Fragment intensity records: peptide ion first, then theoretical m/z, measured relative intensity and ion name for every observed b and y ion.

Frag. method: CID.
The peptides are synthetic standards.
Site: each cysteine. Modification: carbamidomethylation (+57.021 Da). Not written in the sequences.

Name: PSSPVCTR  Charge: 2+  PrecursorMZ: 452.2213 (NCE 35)
peak_mz 175.119, y 4, ann y1; peak_mz 185.092, y 23, ann b2; peak_mz 272.124, y 21, ann b3; peak_mz 276.167, y 4, ann y2
peak_mz 316.663, y 19, ann y5²⁺; peak_mz 360.179, y 26, ann y6²⁺; peak_mz 369.177, y 43, ann b4; peak_mz 436.197, y 21, ann y3
peak_mz 535.266, y 34, ann y4; peak_mz 632.318, y 100, ann y5; peak_mz 719.350, y 87, ann y6; peak_mz 729.324, y 2, ann b7
peak_mz 806.383, y 28, ann y7

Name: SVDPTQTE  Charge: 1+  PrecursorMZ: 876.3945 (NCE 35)
peak_mz 377.167, y 5, ann y3; peak_mz 478.214, y 2, ann y4; peak_mz 500.235, y 3, ann b5; peak_mz 575.267, y 100, ann y5
peak_mz 628.294, y 54, ann b6; peak_mz 690.294, y 56, ann y6; peak_mz 729.341, y 54, ann b7

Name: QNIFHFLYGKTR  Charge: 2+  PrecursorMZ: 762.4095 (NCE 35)
peak_mz 461.283, y 50, ann y4; peak_mz 511.283, y 33, ann y8²⁺; peak_mz 584.817, y 33, ann y9²⁺; peak_mz 624.346, y 67, ann y5
peak_mz 641.359, y 50, ann y10²⁺; peak_mz 737.430, y 67, ann y6; peak_mz 884.499, y 100, ann y7; peak_mz 900.473, y 17, ann b7
peak_mz 1021.558, y 83, ann y8; peak_mz 1168.626, y 67, ann y9

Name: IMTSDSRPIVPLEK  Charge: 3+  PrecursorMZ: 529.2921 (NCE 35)
peak_mz 245.132, y 6, ann b2; peak_mz 486.292, y 2, ann y4; peak_mz 519.819, y 21, ann y9²⁺; peak_mz 548.238, y 2, ann b5
peak_mz 577.332, y 2, ann y10²⁺; peak_mz 620.848, y 8, ann y11²⁺; peak_mz 671.372, y 100, ann y12²⁺; peak_mz 736.893, y 11, ann y13²⁺
peak_mz 795.497, y 2, ann y7